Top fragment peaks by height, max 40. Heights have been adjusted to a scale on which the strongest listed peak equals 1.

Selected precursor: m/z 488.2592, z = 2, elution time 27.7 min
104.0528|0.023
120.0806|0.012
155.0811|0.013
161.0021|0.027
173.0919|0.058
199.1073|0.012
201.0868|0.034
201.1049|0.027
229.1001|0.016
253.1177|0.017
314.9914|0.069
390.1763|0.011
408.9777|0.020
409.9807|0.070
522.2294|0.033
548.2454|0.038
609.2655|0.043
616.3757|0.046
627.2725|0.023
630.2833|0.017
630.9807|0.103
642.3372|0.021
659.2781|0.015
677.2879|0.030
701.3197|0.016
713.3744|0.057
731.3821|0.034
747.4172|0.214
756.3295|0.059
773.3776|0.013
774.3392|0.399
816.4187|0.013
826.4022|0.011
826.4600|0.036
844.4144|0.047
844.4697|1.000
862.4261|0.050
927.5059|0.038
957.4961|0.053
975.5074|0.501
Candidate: MPMERKAL
Posterior probability: 0.99
Close rivals: none
Modifications: none
Formula: C41H74N12O11S2
Monoisotopic mass: 974.5041 Da
Backbone bonds with an ion: 5 of 7
Protein match: Centromere protein T (CENPT, Q96BT3)
Location: 473-480
Neutral mass: 974.504 Da
Residues the ladder does not order: E4-K6
Assigned peaks: Imm-M at 104.0528, a2 at 201.1049, b2 at 229.1001, y5 at 616.3757, b5-H2O at 627.2725, int PMERK at 642.3372, int PMERKA at 713.3744, y6 at 747.4172, b6 at 773.3776, a7 at 816.4187, b7-H2O at 826.4022, y7-H2O at 826.4600, b7 at 844.4144, y7 at 844.4697, precursor at 975.5074

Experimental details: Material from Homo sapiens was analysed. Recorded for this sample: strain: C8166; material: T cell line cells; treatment: HIV-1 IIIB infection; extract: HLA class I-bound peptides (W6/32 immunoprecipitation). The analysis was done without digesting the sample with a protease. Acquisition instrument: Orbitrap Fusion Lumos.